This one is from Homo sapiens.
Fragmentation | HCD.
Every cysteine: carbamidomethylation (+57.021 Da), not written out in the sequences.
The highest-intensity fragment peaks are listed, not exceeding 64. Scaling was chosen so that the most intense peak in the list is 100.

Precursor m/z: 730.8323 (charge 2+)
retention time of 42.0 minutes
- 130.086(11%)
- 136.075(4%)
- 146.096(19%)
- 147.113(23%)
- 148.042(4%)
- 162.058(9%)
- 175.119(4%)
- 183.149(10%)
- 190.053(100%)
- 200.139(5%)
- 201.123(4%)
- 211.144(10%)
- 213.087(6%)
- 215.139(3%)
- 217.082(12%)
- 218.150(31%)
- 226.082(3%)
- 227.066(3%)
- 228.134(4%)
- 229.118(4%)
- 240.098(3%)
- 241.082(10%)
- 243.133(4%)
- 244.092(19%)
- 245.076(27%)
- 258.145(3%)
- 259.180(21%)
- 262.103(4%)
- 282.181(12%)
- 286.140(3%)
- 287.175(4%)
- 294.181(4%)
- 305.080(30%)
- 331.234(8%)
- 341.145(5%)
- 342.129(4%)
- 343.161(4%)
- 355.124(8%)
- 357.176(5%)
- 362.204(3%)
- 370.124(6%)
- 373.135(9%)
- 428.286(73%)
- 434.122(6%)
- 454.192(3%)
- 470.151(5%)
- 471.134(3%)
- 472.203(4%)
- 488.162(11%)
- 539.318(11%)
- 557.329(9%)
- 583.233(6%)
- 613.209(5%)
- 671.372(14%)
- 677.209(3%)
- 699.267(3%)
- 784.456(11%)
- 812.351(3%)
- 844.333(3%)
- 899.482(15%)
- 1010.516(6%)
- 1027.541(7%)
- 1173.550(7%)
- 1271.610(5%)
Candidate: [Acetyl]-M[Oxidation]DEQDLNEPLAK
Reliability: 0.99
Mods: acetylation on the N-terminus and oxidation on M1
Error: -0.0 ppm
Explained intensity: 81%
Cleavages seen: 11 of 11
Species: Homo sapiens
Measured neutral mass: 1459.650 Da
Assigned peaks:
y1-NH3 130.086
y1 147.113
a1 162.058
internal PL-CO 183.149
b1 190.053
y2-H2O 200.139
y2-NH3 201.123
internal PL 211.144
internal DE-CO 217.082
y2 218.150
internal DE-H2O 227.066
internal LN 228.134
internal DL 229.118
b2-CH4SO 241.082
internal QD 244.092
internal DE 245.076
internal PLA 282.181
b2 305.080
y3 331.234
internal NEP 341.145
internal DLN 343.161
internal DEQ-H2O 355.124
internal QDL 357.176
b3-CH4SO 370.124
internal DEQ 373.135
y4 428.286
b3 434.122
internal DLNE 472.203
internal DEQD 488.162
y5-H2O 539.318
y5 557.329
b5-CH4SO 613.209
y6 671.372
b5 677.209
y7 784.456
y8 899.482
y9-NH3 1010.516
y9 1027.541
y11 1271.610